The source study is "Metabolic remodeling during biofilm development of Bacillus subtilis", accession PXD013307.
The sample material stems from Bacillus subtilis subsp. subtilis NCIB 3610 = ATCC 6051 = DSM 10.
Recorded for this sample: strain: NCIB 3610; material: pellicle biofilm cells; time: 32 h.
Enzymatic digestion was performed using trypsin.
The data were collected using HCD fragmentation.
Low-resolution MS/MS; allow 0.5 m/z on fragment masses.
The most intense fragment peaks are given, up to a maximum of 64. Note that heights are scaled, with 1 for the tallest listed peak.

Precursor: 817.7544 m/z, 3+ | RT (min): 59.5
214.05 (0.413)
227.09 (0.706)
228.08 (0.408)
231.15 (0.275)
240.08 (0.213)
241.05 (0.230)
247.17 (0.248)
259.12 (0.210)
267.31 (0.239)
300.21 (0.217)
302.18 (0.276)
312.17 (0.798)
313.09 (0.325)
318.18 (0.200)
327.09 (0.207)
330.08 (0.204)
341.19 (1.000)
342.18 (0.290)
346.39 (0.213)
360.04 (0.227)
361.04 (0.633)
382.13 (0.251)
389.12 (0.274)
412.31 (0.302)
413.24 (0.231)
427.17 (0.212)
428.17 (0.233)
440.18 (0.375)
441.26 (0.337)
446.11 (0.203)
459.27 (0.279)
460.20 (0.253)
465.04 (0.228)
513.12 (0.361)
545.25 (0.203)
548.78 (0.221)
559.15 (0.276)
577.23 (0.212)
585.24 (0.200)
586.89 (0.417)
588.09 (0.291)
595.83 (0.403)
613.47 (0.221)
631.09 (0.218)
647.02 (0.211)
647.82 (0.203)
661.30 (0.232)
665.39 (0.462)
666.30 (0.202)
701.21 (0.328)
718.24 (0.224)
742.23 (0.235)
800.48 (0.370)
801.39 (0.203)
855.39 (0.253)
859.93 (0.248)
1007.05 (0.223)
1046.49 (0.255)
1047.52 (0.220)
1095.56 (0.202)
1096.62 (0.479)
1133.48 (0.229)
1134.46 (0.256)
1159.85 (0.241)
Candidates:
1) LLNVFFSTEAPVDDWEEIAKK, 99%
Elemental formula: C114H171N25O35 | Calculated monoisotopic mass: 2450.2369 Da | Backbone bonds with an ion: 7 of 20 | Organism: Bacillus subtilis | Observed mass: 2450.241 Da | Order not fixed by the main ion series: F5-E9, P11-V12, D13-E17, I18-K21
Fragment assignments:
- b3, 341.19
- b2, 227.09
- y11^2, 665.39
- b4, 440.18
- y12^2, 701.21
- y4, 459.27
- y9, 1133.48